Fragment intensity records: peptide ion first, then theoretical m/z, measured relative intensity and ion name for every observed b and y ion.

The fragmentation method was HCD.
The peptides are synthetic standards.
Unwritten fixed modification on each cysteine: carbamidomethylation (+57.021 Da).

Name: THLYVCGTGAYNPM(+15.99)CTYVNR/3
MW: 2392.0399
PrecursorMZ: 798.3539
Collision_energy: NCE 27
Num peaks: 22
175.12 5 y1
239.11 12 b2
289.16 10 y2
352.20 13 b3
388.23 7 y3
495.23 6 b9²⁺
515.26 7 b4
528.73 100 y8²⁺
530.75 7 b10²⁺
551.29 9 y4
585.76 12 y9²⁺
614.33 11 b5
652.34 11 y5
774.36 9 b6
812.37 21 y6
932.43 4 b8
989.45 13 b9
1056.46 43 y8
1060.49 26 b10
1170.50 7 y9
1223.55 10 b11
1337.59 15 b12

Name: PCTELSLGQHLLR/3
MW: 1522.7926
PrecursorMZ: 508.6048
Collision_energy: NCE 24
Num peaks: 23
175.12 10 y1
258.09 43 b2
269.68 17 y4²⁺
288.20 11 y2
359.14 8 b3
362.22 20 y6²⁺
401.29 15 y3
418.76 11 y7²⁺
462.27 15 y8²⁺
488.18 7 b4
518.82 24 y9²⁺
538.35 30 y4
562.26 16 b10²⁺
583.34 14 y10²⁺
618.81 5 b11²⁺
633.86 100 y11²⁺
666.40 6 y5
688.30 19 b6
713.88 80 y12²⁺
723.43 31 y6
836.51 11 y7
923.54 11 y8
1036.63 6 y9

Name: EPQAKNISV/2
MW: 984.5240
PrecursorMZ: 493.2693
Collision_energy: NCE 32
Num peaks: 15
118.09 51 y1
205.12 100 y2
227.10 2 b2
318.20 1 y3
355.16 1 b3
428.75 15 y8²⁺
432.25 1 y4
554.29 1 b5
560.34 16 y5
631.38 19 y6
668.34 3 b6
759.44 6 y7
781.42 2 b7
856.49 1 y8
868.45 2 b8

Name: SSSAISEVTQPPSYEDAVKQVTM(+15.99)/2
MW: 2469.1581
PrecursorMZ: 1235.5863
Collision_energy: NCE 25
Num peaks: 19
267.10 6 y2
333.14 7 b4
446.22 9 b5
533.26 2 b6
622.32 9 y5
662.30 8 b7
740.85 3 y13²⁺
761.37 13 b8
792.43 2 y7
862.42 8 b9
907.46 3 y8
990.47 16 b10
1036.50 3 y9
1199.56 3 y10
1286.59 3 y11
1383.65 6 y12
1480.70 100 y13
1709.81 8 y15
1808.87 2 y16

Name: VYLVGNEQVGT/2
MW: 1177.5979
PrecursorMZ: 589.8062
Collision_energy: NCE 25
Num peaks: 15
120.07 25 y1
177.09 44 y2
263.14 100 b2
276.16 6 y3
376.22 81 b3
475.29 29 b4
533.26 4 y5
646.36 7 b6
704.32 8 y7
775.40 10 b7
803.39 11 y8
903.46 33 b8
916.47 4 y9
1002.53 20 b9
1059.55 8 b10

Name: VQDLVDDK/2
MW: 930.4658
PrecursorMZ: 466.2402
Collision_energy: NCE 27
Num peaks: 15
147.11 5 y1
228.13 40 b2
262.14 32 y2
295.16 1 y5²⁺
343.16 13 b3
377.17 24 y3
416.71 10 y7²⁺
456.25 4 b4
476.24 16 y4
555.31 1 b5
589.32 16 y5
670.34 1 b6
704.35 100 y6
785.37 1 b7
832.40 19 y7

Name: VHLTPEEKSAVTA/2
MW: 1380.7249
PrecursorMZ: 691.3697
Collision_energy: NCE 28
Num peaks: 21
191.10 20 y2
237.13 100 b2
290.17 3 y3
350.22 59 b3
451.27 46 b4
511.27 2 b9²⁺
546.79 18 b10²⁺
573.31 3 y11²⁺
576.34 3 y6
596.32 27 b11²⁺
641.84 33 y12²⁺
646.85 21 b12²⁺
677.36 4 b6
705.38 4 y7
806.40 8 b7
931.47 51 y9
934.50 4 b8
1032.52 35 y10
1092.57 7 b10
1145.60 37 y11
1191.64 14 b11

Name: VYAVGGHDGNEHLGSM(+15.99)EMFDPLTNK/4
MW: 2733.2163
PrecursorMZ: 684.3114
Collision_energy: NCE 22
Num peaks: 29
147.11 1 y1
261.16 1 y2
263.14 4 b2
286.67 2 y5²⁺
334.18 1 b3
344.19 1 y6²⁺
362.20 1 y3
417.72 1 y7²⁺
483.24 1 y8²⁺
547.58 1 b16³⁺
572.34 6 y5
590.59 4 b17³⁺
618.77 1 b12²⁺
634.27 1 b18³⁺
684.35 100 b7
687.37 4 y6
721.64 1 b20³⁺
749.85 1 y13²⁺
768.00 1 y21³⁺
801.02 2 y22³⁺
820.86 1 b16²⁺
824.70 10 y23³⁺
825.36 8 b23³⁺
834.44 6 y7
879.06 2 y24³⁺
885.38 8 b17²⁺
950.90 3 b18²⁺
965.48 1 y8
1081.95 1 b20²⁺

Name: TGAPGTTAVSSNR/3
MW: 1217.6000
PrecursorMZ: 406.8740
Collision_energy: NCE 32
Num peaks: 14
159.08 19 b2
175.12 9 y1
230.11 4 b3
232.12 1 y4²⁺
281.65 2 y5²⁺
289.16 3 y2
327.17 1 b4
376.19 17 y3
384.19 1 b5
418.22 1 y8²⁺
463.23 100 y4
562.29 33 y5
633.33 17 y6
734.38 2 y7

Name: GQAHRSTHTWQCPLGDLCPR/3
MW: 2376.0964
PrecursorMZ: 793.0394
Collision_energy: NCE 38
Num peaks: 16
175.12 14 y1
186.09 17 b2
272.17 14 y2
438.22 14 b8²⁺
488.74 20 b9²⁺
545.29 64 y4
550.28 13 b5
581.78 7 b10²⁺
645.81 7 b11²⁺
717.33 29 y6
738.36 18 b7
830.42 24 y7
875.42 21 b8
927.47 100 y8
1087.50 35 y9
1215.56 13 y10

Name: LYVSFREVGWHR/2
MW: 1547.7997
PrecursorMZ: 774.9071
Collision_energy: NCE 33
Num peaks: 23
175.12 100 y1
277.15 45 b2
312.18 11 y2
376.22 5 b3
463.26 2 b4
470.25 3 y7²⁺
498.26 3 y3
543.78 6 y8²⁺
555.28 14 y4
587.30 5 y9²⁺
619.32 2 b10²⁺
636.83 6 y10²⁺
654.35 19 y5
687.85 5 b11²⁺
718.37 6 y11²⁺
783.39 15 y6
895.47 9 b7
994.54 5 b8
1051.56 9 b9
1237.64 21 b10
1272.66 1 y10
1374.70 34 b11
1435.72 1 y11

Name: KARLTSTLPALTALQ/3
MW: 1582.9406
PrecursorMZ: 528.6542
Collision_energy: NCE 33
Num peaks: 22
147.08 100 y1
260.16 23 y2
331.20 1 y3
356.24 1 b3
379.73 2 b7²⁺
432.25 1 y4
436.27 15 b8²⁺
484.80 6 b9²⁺
520.32 41 b10²⁺
545.33 1 y5
570.37 1 b5
576.86 21 b11²⁺
627.38 19 b12²⁺
657.40 1 b6
662.90 17 b13²⁺
713.42 2 y7
719.44 3 b14²⁺
758.45 2 b7
871.54 16 b8
1039.63 3 b10
1152.71 1 b11
1324.79 1 b13

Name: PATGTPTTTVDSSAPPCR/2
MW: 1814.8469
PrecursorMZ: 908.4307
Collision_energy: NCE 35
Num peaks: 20
169.10 24 b2
175.12 5 y1
270.14 19 b3
327.17 14 b4
428.21 15 b5
432.20 7 y3
529.26 36 y4
600.29 7 y5
626.31 3 b7
687.32 6 y6
694.83 5 y13²⁺
774.36 38 y7
889.38 18 y8
988.45 12 y9
1089.50 16 y10
1190.55 16 y11
1291.59 9 y12
1388.65 100 y13
1546.72 8 y15
1647.76 4 y16